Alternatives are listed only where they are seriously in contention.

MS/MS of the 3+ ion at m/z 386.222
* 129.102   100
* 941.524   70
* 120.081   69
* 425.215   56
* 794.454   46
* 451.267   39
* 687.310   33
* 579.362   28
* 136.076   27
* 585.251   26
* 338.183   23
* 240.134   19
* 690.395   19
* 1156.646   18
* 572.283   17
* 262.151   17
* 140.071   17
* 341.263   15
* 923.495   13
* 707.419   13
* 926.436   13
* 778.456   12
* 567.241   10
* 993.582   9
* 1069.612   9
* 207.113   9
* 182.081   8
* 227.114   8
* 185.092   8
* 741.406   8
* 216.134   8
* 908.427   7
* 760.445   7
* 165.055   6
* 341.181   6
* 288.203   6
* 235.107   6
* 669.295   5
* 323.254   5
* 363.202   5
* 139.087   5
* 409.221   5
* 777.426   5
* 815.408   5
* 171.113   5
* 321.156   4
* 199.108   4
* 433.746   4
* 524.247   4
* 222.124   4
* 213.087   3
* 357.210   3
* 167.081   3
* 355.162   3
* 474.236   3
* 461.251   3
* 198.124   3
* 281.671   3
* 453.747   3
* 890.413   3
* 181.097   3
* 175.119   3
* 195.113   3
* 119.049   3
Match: SKFSQKIRY - high
PTMs: none
Chemical formula: C53H85N15O14
Monoisotopic mass: 1155.6400 Da
Share of listed intensity explained: 46%
Backbone bonds with an ion: 8 of 8
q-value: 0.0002
Species: Homo sapiens
Neutral mass: 1155.644 Da
What each peak is:
120.081  immonium F
136.076  immonium Y
182.081  y1
198.124  b2-H2O
199.108  b2-NH3
207.113  FS-CO internal
216.134  b2
235.107  FS internal
281.671  y4-NH3^2+
321.156  y2-NH3
338.183  y2
357.210  y8^3+
363.202  b3
451.267  y3
579.362  y4
690.395  y5-NH3
707.419  y5
777.426  y6-NH3
794.454  y6
941.524  y7
1069.612  y8
1156.646  p

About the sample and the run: Origin (species): Homo sapiens. The sample: material: primary tumor tissue (colon); clinical group: colorectal adenocarcinoma; extract: HLA class I peptides (W6/32 immunoprecipitation). Note that the peptides were measured with no protease digestion. Measured on Orbitrap Ascend.